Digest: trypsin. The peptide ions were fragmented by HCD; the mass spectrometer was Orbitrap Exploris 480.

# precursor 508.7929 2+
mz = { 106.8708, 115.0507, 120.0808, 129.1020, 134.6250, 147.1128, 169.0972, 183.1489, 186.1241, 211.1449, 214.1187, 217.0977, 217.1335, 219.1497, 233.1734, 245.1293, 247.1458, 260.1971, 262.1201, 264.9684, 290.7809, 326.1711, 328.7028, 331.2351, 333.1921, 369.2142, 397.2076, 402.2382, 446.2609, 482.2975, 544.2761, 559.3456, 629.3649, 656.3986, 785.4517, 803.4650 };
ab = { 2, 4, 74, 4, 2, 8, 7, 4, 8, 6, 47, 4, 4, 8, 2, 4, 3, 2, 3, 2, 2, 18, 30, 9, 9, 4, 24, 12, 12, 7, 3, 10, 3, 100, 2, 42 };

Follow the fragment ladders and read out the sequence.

With a charge of 2+, the precursor at m/z 508.7929 amounts to 1015.571 Da as a neutral molecule.

y series, read from the C-terminus, beginning at water plus a proton (19.018):
y1 147.1128: +128.0950 = K
y2 260.1971: +113.0843 = L/I
y3 331.2351: +71.0380 = A
y4 446.2609: +115.0258 = D
y5 559.3456: +113.0847 = L/I
y6 656.3986: +97.0530 = P
y7 803.4650: +147.0664 = F
Taking the last y ion from MH+ leaves 213.11 = possibly G + R, or N + V

b series (read from the N-terminus; start 1.007, a proton):
b 115.0507: +114.0434 = tentatively N, or G + G
b 214.1187: +99.0680 = V

So far the sequence reads (114.0434 Da)VFPLDALK, with masses in place of the unread parts. L is written for L/I.

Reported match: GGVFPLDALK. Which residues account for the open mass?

GG weighs 114.043, for the gap of 114.0434.
Calculated mass 1015.570 Da; observed 1015.571 Da.

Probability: 99%
What each peak is: b2 115.0507, immonium F 120.0808, y1-18 129.1020, y1 147.1128, int. PL-28 183.1489, a3 186.1241, int. PL 211.1449, b3 214.1187, int. FP-28 217.1335, int. VF-28 219.1497, int. FP 245.1293, int. VF 247.1458, y2 260.1971, int. PLD 326.1711, y6^2 328.7028, y3 331.2351, int. PLDA 397.2076, y7^2 402.2382, y4 446.2609, y5 559.3456, y6 656.3986, y7-18 785.4517, y7 803.4650